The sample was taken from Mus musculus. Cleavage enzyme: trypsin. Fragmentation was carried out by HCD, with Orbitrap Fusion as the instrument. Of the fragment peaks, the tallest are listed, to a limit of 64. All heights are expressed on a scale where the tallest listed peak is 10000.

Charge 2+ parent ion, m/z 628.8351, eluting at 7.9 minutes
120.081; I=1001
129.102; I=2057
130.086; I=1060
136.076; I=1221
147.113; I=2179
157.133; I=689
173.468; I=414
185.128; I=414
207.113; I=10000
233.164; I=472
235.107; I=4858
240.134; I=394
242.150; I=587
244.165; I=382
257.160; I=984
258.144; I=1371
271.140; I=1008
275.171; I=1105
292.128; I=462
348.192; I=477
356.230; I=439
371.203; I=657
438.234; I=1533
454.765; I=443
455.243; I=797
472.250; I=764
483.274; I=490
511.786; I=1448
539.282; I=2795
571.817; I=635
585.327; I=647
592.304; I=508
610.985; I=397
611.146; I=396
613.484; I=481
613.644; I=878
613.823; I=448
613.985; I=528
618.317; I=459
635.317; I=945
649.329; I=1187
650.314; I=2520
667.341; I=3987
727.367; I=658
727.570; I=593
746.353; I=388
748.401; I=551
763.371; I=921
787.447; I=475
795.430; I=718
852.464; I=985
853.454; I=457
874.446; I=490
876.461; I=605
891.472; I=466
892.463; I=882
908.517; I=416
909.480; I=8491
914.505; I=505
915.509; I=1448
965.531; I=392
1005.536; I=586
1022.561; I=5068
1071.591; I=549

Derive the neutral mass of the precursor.
(m/z − 1.00728) × 2 = 1255.656 Da.

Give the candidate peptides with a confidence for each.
{"SFIK[+114.0429]QTYQK": "confident, 99%"}

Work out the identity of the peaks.
120.08 [imm F], 129.10 [y(1)-H2O+], 130.09 [y(1)-NH3+], 136.08 [imm Y], 147.11 [y(1)+], 207.11 [a(2)+], 235.11 [b(2)+], 257.16 [y(2)-H2O+], 258.14 [y(2)-NH3+], 275.17 [y(2)+], 292.13 [int(YQ)], 348.19 [b(3)+], 356.23 [int(IK[+114.0429])], 371.20 [int(K[+114.0429]Q)], 438.23 [y(3)+], 455.24 [y(6)++], 472.25 [int(K[+114.0429]QT)], 511.79 [y(7)++], 539.28 [y(4)+], 635.32 [int(K[+114.0429]QTY)], 649.33 [y(5)-H2O+], 650.31 [y(5)-NH3+], 667.34 [y(5)+], 891.47 [y(6)-H2O+], 909.48 [y(6)+], 1005.54 [y(7)-NH3+], 1022.56 [y(7)+]